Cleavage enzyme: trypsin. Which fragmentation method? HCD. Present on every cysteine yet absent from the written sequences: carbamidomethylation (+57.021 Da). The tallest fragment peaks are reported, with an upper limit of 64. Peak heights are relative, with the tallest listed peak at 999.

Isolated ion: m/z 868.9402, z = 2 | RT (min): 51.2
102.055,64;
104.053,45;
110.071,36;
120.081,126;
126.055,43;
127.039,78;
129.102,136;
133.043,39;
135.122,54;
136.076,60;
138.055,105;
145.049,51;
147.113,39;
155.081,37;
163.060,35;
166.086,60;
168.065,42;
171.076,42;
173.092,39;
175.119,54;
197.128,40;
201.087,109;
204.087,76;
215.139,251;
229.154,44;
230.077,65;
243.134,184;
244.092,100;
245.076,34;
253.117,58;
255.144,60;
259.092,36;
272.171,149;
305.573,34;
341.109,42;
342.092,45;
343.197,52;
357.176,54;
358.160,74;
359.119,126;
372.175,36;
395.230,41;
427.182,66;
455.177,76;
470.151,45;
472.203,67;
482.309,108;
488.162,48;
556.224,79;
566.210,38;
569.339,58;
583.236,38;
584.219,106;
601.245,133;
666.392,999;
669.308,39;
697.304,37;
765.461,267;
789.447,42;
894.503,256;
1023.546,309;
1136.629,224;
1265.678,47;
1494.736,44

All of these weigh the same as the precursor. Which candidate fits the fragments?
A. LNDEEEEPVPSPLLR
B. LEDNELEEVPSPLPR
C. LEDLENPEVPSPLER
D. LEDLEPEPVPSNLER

LEDNELEEVPSPLPR (B).

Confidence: 0.99
Labelled peaks: 175.119 (y1) | 272.171 (y2) | 482.309 (y4) | 569.339 (y5) | 666.392 (y6) | 765.461 (y7) | 894.503 (y8) | 1023.546 (y9) | 1136.629 (y10) | 1265.678 (y11) | 1494.736 (y13) | 243.134 (b2) | 358.160 (b3) | 472.203 (b4) | 601.245 (b5) | 255.144 (y2-NH3) | 455.177 (b4-NH3) | 583.236 (b5-H2O) | 584.219 (b5-NH3) | 697.304 (b6-NH3) | 215.139 (a2) | 197.128 (int(VP)) | 230.077 (int(DN)) | 244.092 (int(NE)) | 245.076 (int(ED)) | 259.092 (int(EE)) | 341.109 (int(EDN-H2O)) | 357.176 (int(NEL)) | 359.119 (int(EDN)) | 372.175 (int(ELE)) | 395.230 (int(PSPL)) | 488.162 (int(EDNE)) | 102.055 (Imm-E)